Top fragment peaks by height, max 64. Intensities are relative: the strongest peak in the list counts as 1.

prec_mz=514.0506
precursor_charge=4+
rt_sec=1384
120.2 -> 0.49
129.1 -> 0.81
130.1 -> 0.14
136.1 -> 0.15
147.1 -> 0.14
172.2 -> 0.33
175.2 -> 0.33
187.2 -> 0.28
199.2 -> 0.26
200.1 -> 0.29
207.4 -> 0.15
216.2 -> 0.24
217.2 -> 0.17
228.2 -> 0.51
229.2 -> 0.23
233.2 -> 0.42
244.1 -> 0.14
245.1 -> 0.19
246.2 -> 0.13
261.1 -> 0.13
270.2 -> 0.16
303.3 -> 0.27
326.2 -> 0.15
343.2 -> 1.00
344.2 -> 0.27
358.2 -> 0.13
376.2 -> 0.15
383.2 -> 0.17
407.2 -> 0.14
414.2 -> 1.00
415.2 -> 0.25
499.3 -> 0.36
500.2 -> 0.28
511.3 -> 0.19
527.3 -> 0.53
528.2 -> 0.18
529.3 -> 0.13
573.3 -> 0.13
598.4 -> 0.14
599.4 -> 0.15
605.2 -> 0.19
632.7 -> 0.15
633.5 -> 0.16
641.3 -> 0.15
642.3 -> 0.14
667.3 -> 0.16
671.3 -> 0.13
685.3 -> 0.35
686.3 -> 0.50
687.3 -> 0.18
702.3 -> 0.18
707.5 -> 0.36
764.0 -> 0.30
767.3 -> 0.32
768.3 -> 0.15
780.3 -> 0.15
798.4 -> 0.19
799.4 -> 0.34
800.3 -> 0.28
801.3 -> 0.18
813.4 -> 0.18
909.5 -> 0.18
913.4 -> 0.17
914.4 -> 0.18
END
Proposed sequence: SKPFLSGADIKPTALIAPAR
ID confidence: almost certain
Chemical formula: C94H157N25O26
Error: +0.1 ppm
Matched intensity: 38%
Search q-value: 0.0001
Source protein: Hat-trick, isoform D (htk, Q9VWP5)
Observed mass: 2052.173 Da
Order taken from the database: S1-K2, P3-A8, D9-K11, P12-A14
Interpreted peaks: y(3) (343.2), y(4) (414.2), y(5) (527.3), y(2)-H2O (228.2), imm. F (120.2), b(14)^2+ (707.5), y(1) (175.2), y(3)^2+ (172.2), b(15)^2+ (764.0), y(4) iso1 (415.2), b(2) (216.2), y(5) iso1 (528.2), y(9) (909.5), y(12)^2+ (633.5), y(3)-NH3 (326.2), y(2) (246.2), b(5) or b(11)^2+ (573.3)

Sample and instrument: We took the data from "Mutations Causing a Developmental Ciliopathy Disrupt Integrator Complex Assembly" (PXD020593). Organisms in this study: Drosophila melanogaster and Homo sapiens. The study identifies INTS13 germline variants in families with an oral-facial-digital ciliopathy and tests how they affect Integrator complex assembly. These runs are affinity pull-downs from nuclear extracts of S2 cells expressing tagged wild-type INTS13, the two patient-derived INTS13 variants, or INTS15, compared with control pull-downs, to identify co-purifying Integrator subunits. Sample conditions: strain: S2. Protein cleavage by trypsin. Instrument used: Orbitrap Fusion. Expect fragment mass errors of up to 0.5 m/z.